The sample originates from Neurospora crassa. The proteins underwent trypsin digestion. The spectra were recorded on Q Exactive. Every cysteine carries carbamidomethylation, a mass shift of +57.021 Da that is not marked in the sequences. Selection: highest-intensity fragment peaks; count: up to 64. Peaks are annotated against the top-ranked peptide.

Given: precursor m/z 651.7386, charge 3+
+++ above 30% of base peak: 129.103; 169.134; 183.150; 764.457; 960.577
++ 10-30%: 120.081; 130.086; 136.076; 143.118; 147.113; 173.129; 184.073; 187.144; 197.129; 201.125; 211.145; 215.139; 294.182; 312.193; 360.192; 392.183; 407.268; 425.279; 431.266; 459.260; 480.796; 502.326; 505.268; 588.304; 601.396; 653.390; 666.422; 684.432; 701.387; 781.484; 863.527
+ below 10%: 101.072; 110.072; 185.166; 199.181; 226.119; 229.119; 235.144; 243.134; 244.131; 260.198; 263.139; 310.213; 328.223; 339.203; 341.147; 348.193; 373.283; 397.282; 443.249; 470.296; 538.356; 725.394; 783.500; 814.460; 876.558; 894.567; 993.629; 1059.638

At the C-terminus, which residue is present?
Lysine (K).

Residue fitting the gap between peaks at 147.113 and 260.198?
Observed difference: 113.085. Matching residue: leucine or isoleucine (L/I). Residue mass: 113.084.

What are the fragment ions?
129.103 y(1)-18
130.086 y(1)-17
136.076 immonium Y
147.113 y(1)
169.134 int VP-28
183.150 a(2)
187.144 y(3)^2
197.129 int VP
201.125 int LD-28
211.145 b(2)
215.139 int IT
229.119 int LD
235.144 int VY-28
243.134 int EL
244.131 int DK
260.198 y(2)
263.139 int VY
294.182 b(3)-18
310.213 int LVP
312.193 b(3)
328.223 int ITL
360.192 int PVY
373.283 y(3)
392.183 int YVE
397.282 a(4)
407.268 b(4)-18
425.279 b(4)
443.249 int TLLD
459.260 int VPVY
470.296 int LLDK
480.796 y(8)^2
502.326 y(4)
505.268 int YVEL
538.356 b(5)
588.304 int PVYVE
601.396 y(5)
653.390 b(6)
701.387 int PVYVEL
764.457 y(6)
781.484 b(7)
863.527 y(7)
876.558 b(8)-18
894.567 b(8)
960.577 y(8)
993.629 b(9)
1059.638 y(9)

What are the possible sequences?
PITLLDKLVPVYVELLK, 99%

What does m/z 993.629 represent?
m/z 993.629 is identified as b(9), representing the first 9 residues (PITLLDKLV), charge 1+.

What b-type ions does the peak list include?
b2, b3, b4, b5, b6, b7, b8 and b9.